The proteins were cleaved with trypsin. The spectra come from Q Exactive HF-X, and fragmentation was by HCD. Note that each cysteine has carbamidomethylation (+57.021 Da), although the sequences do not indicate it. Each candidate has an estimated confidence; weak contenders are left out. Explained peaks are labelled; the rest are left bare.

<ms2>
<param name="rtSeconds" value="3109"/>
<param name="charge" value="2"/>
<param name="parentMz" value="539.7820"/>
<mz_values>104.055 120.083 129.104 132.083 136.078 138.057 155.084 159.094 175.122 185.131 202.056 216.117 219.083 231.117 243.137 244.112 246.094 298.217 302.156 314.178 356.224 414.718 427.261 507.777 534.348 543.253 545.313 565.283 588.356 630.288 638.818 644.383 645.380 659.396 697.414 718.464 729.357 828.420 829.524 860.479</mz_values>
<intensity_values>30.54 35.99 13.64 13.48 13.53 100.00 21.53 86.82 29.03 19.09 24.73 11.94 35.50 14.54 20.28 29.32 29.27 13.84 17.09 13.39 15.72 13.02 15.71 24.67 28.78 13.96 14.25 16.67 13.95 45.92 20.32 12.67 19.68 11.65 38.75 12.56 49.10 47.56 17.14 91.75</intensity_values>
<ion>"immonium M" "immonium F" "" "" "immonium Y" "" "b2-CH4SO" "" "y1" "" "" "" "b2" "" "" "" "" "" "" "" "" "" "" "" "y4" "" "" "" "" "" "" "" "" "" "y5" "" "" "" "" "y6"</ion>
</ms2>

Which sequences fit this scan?
1) AM[+15.9949]YYFVLR - 99%

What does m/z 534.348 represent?
m/z 534.348 = y4; the last 4 residues (FVLR), charge 1+.

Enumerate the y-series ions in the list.
y1, y4, y5 and y6.